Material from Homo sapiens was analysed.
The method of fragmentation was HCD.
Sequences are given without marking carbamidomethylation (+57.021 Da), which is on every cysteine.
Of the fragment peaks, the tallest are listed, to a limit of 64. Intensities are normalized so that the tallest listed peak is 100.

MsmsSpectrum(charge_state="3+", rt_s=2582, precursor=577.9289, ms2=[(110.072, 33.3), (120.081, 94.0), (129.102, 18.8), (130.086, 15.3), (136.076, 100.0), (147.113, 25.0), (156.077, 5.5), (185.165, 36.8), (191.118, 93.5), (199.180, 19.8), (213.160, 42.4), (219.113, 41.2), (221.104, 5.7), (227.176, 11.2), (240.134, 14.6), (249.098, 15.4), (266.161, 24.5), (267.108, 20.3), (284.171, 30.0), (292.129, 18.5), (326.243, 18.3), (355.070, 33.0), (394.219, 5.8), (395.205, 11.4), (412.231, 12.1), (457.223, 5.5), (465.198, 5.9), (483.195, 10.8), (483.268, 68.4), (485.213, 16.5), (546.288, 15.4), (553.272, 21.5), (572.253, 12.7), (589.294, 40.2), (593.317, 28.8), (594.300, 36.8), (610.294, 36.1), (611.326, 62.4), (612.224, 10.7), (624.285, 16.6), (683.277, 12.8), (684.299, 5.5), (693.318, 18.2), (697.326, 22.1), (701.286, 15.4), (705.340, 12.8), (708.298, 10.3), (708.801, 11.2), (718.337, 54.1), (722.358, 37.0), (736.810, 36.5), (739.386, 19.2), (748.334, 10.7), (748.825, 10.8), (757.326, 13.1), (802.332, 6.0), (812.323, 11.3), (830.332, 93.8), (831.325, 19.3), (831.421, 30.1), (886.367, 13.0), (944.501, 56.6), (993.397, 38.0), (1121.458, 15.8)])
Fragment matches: 110.072 [immonium H] | 120.081 [immonium F] | 129.102 [y1-H2O+] | 130.086 [y1-NH3+] | 136.076 [immonium Y] | 147.113 [y1+] | 191.118 [a2+] | 219.113 [b2+] | 249.098 [int EH-H2O] | 266.161 [y2-H2O+] | 267.108 [int EH] | 284.171 [y2+] | 292.129 [int YQ] | 394.219 [y3-H2O+] | 395.205 [y3-NH3+] | 412.231 [y3+] | 457.223 [a4+] | 483.268 [y4+] | 485.213 [b4+] | 572.253 [b5+] | 594.300 [y5-NH3+] | 611.326 [y5+] | 624.285 [y10++] | 683.277 [b6-H2O+] | 684.299 [y11-NH3++] | 701.286 [b6+] | 722.358 [y6-NH3+] | 739.386 [y6+] | 748.334 [y12-H2O++] | 748.825 [y12-NH3++] | 802.332 [a7+] | 812.323 [b7-H2O+] | 830.332 [b7+] | 993.397 [b8+] | 1121.458 [b9+]
Sequence: AFEHSEEYQQAQHK
ID confidence: 99%
Theoretical neutral mass: 1730.7649 Da
Precursor error: +0.0 ppm
Intensity explained: 62%
Bond coverage: 11 of 13
Protein's organism: Homo sapiens